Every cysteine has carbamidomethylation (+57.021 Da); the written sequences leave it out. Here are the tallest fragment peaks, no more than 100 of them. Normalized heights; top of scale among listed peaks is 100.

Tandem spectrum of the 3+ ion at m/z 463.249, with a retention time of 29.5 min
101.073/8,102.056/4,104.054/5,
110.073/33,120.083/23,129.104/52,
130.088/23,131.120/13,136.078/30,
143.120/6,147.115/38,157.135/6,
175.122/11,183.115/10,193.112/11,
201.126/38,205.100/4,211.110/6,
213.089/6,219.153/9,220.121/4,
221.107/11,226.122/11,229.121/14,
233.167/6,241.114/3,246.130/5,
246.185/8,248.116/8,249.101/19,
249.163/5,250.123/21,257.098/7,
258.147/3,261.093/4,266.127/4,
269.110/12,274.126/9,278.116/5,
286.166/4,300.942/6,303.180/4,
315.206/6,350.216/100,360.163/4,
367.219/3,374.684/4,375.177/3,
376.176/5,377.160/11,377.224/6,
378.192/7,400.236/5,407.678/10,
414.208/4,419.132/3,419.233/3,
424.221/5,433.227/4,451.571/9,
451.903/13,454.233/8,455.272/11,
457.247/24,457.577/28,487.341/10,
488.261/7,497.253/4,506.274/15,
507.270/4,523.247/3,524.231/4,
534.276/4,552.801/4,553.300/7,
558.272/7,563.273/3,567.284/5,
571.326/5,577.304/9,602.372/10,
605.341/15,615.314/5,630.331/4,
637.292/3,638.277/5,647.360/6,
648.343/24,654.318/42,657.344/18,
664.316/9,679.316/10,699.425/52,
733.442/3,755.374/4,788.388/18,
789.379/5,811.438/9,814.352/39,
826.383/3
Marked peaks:
129.104 y1-H2O
147.115 y1
110.073 immonium H
457.577 prec-NH3+++
457.247 prec-H2O+++
130.088 y1-NH3
120.083 immonium F
249.101 b2-NH3
506.274 y4
605.341 y5
377.160 b3-NH3
101.073 a1
248.116 b2-H2O
246.185 y2
553.300 y9-NH3++
488.261 y4-H2O
377.224 y3
638.277 b5-NH3
376.176 b3-H2O
104.054 immonium M
552.801 y9-H2O++
266.127 b2
433.227 b7-NH3++
630.331 y10++
497.253 b8-H2O++
360.163 int(VEM)
102.056 immonium E
524.231 b4-NH3
303.180 y5++
367.219 y6++
637.292 b5-H2O
563.273 b9-NH3++
523.247 b4-H2O
733.442 y6
Proposed peptide: QHQFNKVEMVK
Posterior probability: 99%
Modifications: none
Theoretical neutral mass: 1386.7078 Da
Share of listed intensity explained: 34%
Bond coverage: 8 of 10
From protein: Serine--tRNA ligase (serS, A0A1D2L135)
Protein positions: 278-288
Organism: Brochothrix thermosphacta
Residues whose order the peaks leave open: Q3-N5

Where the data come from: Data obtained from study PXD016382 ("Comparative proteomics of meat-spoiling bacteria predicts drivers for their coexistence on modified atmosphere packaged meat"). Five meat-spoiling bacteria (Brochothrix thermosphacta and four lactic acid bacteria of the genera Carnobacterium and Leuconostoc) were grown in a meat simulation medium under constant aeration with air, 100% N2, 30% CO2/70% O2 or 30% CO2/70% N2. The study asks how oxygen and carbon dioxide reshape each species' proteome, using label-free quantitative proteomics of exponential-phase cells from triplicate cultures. Conditions of this sample: material: bacterial cells; medium: meat simulation medium; time: exponential growth phase. enzyme=trypsin. The fragmentation method was HCD, and the measurements were made on Q Exactive HF-X.